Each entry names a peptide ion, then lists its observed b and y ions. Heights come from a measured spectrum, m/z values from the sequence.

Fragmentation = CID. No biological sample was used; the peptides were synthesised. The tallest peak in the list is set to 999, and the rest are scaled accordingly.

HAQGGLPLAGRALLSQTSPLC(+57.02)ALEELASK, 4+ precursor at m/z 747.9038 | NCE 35
234.145,40 "y2+"
305.182,80 "y3+"
331.174,10 "b7++"
387.716,10 "b8++"
418.266,60 "y4+"
423.235,10 "b9++"
430.740,10 "y8++"
452.602,30 "b14+++"
481.612,20 "b15+++"
510.755,50 "y9++"
524.299,20 "b16+++"
529.796,30 "b11++"
547.309,80 "y5+"
557.981,170 "b17+++"
564.289,50 "b6+"
565.315,50 "b12++"
586.992,30 "b18+++"
615.824,719 "y11++"
619.343,50 "b19+++"
621.857,270 "b13++"
657.037,100 "b20+++"
659.340,150 "y12++"
661.342,20 "b7+"
676.351,150 "y6+"
678.399,539 "b14++"
696.377,20 "y19+++"
709.863,160 "y13++"
715.384,30 "y20+++"
721.915,120 "b15++"
734.060,140 "b22+++"
739.063,240 "y21+++"
771.755,90 "b23+++"
774.426,30 "b8+"
776.758,50 "y22+++"
785.944,260 "b16++"
789.435,120 "y7+"
809.109,50 "y23+++"
814.769,90 "b24+++"
817.409,30 "y15++"
836.468,270 "b17++"
845.463,30 "b9+"
846.804,20 "y24+++"
857.783,160 "b25+++"
860.472,150 "y8+"
865.811,30 "y25+++"
873.951,40 "y16++"
879.984,999 "b18++"
884.818,20 "y26+++"
895.478,320 "b26+++"
902.484,10 "b10+"
919.157,390 "b27+++"
927.504,30 "y27+++"
928.510,20 "b19++"
930.493,20 "y17++"
948.168,180 "b28+++"
966.011,10 "y18++"
985.053,150 "b20++"
1020.503,170 "y9+"
1065.068,50 "b21++"
1100.586,60 "b22++"
1133.587,20 "y10+"
1157.128,50 "b23++"
1213.160,30 "y23++"
1230.640,290 "y11+"
1286.171,50 "b25++"
1317.672,30 "y12+"

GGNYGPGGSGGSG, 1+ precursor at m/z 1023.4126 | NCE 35
478.189,10 "y7+"
575.242,919 "y8+"
603.252,30 "b7+"
632.263,999 "y9+"
660.274,80 "b8+"
747.306,100 "b9+"
795.327,460 "y10+"
804.327,60 "b10+"
861.349,90 "b11+"
909.370,230 "y11+"
948.381,200 "b12+"
966.391,10 "y12+"

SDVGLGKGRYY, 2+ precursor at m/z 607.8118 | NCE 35
345.145,20 "y2+"
359.156,40 "b4+"
372.195,30 "y6++"
428.737,50 "y7++"
435.743,50 "b9++"
457.248,200 "y8++"
472.240,50 "b5+"
501.246,20 "y3+"
506.782,999 "y9++"
517.275,70 "b10++"
529.262,10 "b6+"
558.267,210 "y4+"
564.296,20 "y10++"
686.362,80 "y5+"
743.383,380 "y6+"
856.468,50 "y7+"
870.479,20 "b9+"
913.489,110 "y8+"

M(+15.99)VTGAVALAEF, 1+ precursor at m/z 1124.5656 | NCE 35
476.217,20 "b5+"
575.286,90 "b6+"
646.323,120 "b7+"
649.356,30 "y6+"
759.407,390 "b8+"
777.414,30 "y8+"
830.444,579 "b9+"
878.462,80 "y9+"
959.487,999 "b10+"